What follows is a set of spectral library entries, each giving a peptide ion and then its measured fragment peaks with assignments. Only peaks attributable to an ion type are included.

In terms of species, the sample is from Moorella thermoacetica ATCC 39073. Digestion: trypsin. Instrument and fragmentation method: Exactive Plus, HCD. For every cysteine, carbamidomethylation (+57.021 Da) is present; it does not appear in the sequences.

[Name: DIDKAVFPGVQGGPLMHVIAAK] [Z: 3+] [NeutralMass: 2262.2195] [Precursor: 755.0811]
m/e	Abund	ion
171.113	45	int AV
201.123	83	a2+
218.150	27	y2+
229.118	34	b2+
244.129	31	int DK
254.149	23	int PGV
289.186	34	y3+
382.210	24	int PGVQ
402.270	29	y4+
490.292	29	y9++
525.262	24	b5-H2O+
543.276	41	b5+
602.831	38	y12-NH3++
638.398	45	y6+
642.345	49	b6+
737.913	75	y15++
769.438	33	y7+
789.413	72	b7+
811.449	25	y16++
943.487	85	b9+
979.578	40	y9+
1036.599	28	y10+
1042.561	37	b10+
1093.617	100	y11+
1204.653	47	y12-NH3+
1221.674	26	y12+
$$$$
Estimated probability: 99%

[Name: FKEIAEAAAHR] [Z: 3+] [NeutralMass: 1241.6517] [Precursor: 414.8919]
m/e	Abund	ion
86.097	100	L/I immonium
102.055	29	E immonium
110.072	30	H immonium
115.087	16	int AA-CO
120.081	51	F immonium
143.082	9	int AA
156.593	9	y2++
157.134	11	int IA-CO
173.092	10	int AE-CO
175.119	54	y1+
185.129	9	int IA
192.111	12	y3++
201.087	15	int AE
227.630	17	y4++
263.148	11	y5++
276.170	15	b2+
312.178	20	y2+
318.663	10	y6-H2O++
383.215	49	y3+
454.252	52	y4+
525.290	45	y5+
654.332	20	y6+
725.368	26	y7+
$$$$
Estimated probability: 98%

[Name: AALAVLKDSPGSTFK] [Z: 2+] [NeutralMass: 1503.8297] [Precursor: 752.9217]
m/e	Abund	ion
120.081	40	F immonium
129.102	100	y1-H2O+
147.113	33	y1+
256.165	64	b3+
327.203	71	b4+
426.271	38	b5+
636.335	29	y6+
723.361	45	y7+
838.392	40	y8+
948.482	27	y9-H2O+
966.489	58	y9+
1079.574	60	y10+
1178.640	23	y11+
$$$$
Estimated probability: 99%